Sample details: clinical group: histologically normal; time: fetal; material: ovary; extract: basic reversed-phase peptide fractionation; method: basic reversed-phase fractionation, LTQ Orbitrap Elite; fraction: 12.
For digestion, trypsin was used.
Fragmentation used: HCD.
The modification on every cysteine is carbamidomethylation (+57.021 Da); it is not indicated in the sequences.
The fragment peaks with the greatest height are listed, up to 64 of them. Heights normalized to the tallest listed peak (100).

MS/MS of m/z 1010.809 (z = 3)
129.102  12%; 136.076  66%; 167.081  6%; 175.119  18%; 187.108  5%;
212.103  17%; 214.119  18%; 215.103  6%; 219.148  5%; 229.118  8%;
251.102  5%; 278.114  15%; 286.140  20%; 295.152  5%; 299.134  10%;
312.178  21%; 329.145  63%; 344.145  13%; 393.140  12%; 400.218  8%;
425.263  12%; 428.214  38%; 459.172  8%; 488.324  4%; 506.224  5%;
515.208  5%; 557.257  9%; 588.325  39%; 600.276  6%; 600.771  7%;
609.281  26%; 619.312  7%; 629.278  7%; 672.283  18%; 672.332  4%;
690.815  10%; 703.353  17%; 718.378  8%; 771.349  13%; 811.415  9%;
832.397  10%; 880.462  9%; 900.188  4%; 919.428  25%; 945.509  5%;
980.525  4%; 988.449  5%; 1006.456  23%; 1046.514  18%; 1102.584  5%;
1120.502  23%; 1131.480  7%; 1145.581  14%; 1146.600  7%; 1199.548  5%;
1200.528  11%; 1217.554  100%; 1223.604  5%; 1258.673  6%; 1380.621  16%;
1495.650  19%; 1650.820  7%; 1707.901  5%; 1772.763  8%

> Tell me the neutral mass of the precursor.
That works out to 3029.405 Da: (m/z − 1.00728) × 3.

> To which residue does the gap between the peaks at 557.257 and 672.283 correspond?
The residue matching the gap of 115.026 is aspartate (D), residue mass 115.027.

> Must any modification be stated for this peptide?
Yes. On the peptide: carbamylation on the N-terminus.

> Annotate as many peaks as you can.
y1 at 175.119; y2 at 312.178; y3 at 425.263; y4 at 588.325; y5 at 703.353; y6 at 832.397; y7 at 919.428; y8 at 1006.456; y9 at 1120.502; y10 at 1217.554; y10(2+) at 609.281; y11 at 1380.621; y11(2+) at 690.815; y12 at 1495.650; y14 at 1772.763; b2 at 214.119; b3 at 329.145; b4 at 428.214; b5 at 557.257; b6 at 672.283; b7 at 771.349; b9 at 1046.514; b10 at 1145.581; b11 at 1258.673; y2-NH3 at 295.152; y8-H2O at 988.449; y10-H2O at 1199.548; y10-NH3 at 1200.528; y10-H2O(2+) at 600.276; y10-NH3(2+) at 600.771; a4 at 400.218; int. DV-CO at 187.108; int. PN at 212.103; int. DV at 215.103; int. LD at 229.118; int. NY at 278.114; int. PNS at 299.134; int. DVE at 344.145; int. NYD at 393.140; int. DVED at 459.172; int. KFVI at 488.324; int. INYD at 506.224; int. PNSSE at 515.208; Imm-Y at 136.076

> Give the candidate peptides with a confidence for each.
(carb)-GLDVEDVKFVINYDYPNSSEDYIHR
Conf.: 99%
Other contenders: none

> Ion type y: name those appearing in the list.
y1, y2, y3, y4, y5, y6, y7, y8, y9, y10, y11, y12 and y14.

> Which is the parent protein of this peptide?
Probable ATP-dependent RNA helicase DDX5 (DDX5, P17844), residues 404 to 428.

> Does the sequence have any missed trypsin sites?
1, C-terminal to K8.